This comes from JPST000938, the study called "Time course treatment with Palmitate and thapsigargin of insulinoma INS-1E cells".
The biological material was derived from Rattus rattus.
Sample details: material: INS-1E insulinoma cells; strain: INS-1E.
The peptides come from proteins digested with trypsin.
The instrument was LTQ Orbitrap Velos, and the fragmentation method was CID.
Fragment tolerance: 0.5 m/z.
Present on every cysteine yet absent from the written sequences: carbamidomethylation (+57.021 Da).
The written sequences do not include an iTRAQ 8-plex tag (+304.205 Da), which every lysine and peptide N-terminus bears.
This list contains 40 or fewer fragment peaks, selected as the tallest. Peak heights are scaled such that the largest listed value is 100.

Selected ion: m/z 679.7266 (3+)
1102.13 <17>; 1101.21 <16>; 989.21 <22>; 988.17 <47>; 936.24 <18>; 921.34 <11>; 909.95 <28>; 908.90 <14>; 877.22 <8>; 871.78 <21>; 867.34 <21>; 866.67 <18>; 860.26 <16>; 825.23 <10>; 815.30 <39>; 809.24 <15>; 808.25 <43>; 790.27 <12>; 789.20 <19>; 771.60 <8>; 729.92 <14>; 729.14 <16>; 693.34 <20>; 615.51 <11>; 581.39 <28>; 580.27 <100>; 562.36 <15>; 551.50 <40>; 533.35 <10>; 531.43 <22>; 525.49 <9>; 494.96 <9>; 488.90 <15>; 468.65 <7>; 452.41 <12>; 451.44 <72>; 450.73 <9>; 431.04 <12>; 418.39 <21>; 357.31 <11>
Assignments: 451.44 y1, 580.27 y2, 693.34 y3, 808.25 y4, 936.24 y5, 468.65 y5^2, 525.49 y6^2, 789.20 b4, 860.26 b5, 988.17 b6, 494.96 b6^2, 551.50 b7^2, 615.51 b8^2, 729.14 b10^2, 771.60 b4-H2O, 452.41 y1+i, 581.39 y2+i, 790.27 b4+i, 809.24 y4+i, 989.21 b6+i
Call: LLEEAQLQDLEK
P(correct): 99%
Molecular formula: C76[13C]14H153N21[15N]2O29; Mass error: -1.7 ppm; Bonds covered: 8 of 11; Neutral mass: 2036.158 Da